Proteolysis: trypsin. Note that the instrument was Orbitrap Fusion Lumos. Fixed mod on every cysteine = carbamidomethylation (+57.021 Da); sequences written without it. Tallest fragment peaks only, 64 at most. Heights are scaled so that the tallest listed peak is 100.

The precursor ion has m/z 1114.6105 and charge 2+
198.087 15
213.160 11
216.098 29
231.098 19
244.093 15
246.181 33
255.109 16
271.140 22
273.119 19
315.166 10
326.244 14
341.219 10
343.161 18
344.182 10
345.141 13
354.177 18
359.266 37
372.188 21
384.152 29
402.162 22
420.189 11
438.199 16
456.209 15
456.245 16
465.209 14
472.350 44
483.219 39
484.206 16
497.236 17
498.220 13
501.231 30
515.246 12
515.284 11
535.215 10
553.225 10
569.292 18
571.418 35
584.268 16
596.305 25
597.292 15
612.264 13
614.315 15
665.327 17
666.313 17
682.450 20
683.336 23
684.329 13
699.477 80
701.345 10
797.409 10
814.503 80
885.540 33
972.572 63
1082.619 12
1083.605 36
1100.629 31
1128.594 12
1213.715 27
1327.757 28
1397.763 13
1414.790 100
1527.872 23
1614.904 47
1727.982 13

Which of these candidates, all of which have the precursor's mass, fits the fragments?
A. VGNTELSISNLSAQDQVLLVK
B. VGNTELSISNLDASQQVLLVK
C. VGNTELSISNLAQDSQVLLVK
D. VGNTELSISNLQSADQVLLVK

It is D, VGNTELSISNLQSADQVLLVK. Matching b and y ions: 19 for A, 18 for B, 18 for C and 21 for D.

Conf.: 0.99
Assigned peaks: 198.09 is NT-H2O internal, 213.16 is VL internal, 216.10 is NT internal, 231.10 is TE internal, 244.09 is DQ internal, 246.18 is y2+, 255.11 is GNT-H2O internal, 271.14 is b3+, 273.12 is GNT internal, 315.17 is ISN internal, 326.24 is VLL internal, 341.22 is QVL internal, 343.16 is DQV internal, 344.18 is TEL internal, 345.14 is NTE internal, 354.18 is b4-H2O+, 359.27 is y3+, 372.19 is b4+, 402.16 is GNTE internal, 456.25 is DQVL internal, 472.35 is y4+, 483.22 is b5-H2O+, 484.21 is b5-NH3+, 501.23 is b5+, 571.42 is y5+, 596.31 is b6-H2O+, 597.29 is b6-NH3+, 614.32 is b6+, 682.45 is y6-NH3+, 683.34 is b7-H2O+, 699.48 is y6+, 701.35 is b7+, 797.41 is b8-NH3+, 814.50 is y7+, 885.54 is y8+, 972.57 is y9+, 1082.62 is y10-H2O+, 1083.61 is y10-NH3+, 1100.63 is y10+, 1128.59 is b11+, 1213.72 is y11+, 1327.76 is y12+, 1397.76 is y13-NH3+, 1414.79 is y13+, 1527.87 is y14+, 1614.90 is y15+, 1727.98 is y16+